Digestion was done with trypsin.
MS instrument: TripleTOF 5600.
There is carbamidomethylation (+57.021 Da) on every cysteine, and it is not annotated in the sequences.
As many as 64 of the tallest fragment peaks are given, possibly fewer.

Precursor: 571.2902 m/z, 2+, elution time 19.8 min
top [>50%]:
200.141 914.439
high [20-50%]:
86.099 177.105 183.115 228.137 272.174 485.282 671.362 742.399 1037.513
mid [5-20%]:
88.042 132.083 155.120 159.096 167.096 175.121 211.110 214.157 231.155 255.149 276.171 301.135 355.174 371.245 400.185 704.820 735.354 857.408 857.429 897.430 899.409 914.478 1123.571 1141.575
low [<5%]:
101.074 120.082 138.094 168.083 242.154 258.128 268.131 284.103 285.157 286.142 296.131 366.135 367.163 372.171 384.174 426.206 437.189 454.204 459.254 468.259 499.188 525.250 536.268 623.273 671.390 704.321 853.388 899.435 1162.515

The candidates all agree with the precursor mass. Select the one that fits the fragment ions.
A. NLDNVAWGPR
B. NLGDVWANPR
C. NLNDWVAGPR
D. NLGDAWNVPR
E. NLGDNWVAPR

Choice D (NLGDAWNVPR).

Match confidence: 99%
What each peak is: immonium L/I 86.099, y1 175.121, a2 200.141, b2-NH3 211.110, b2 228.137, y2-NH3 255.149, b3-NH3 268.131, y2 272.174, b3 285.157, LGD internal 286.142, y3 371.245, AWN internal 372.171, b4 400.185, y4-NH3 468.259, y4 485.282, y5 671.362, y6 742.399, b8-NH3 853.388, y7 857.429, y8-NH3 897.430, y8 914.439, p 1141.575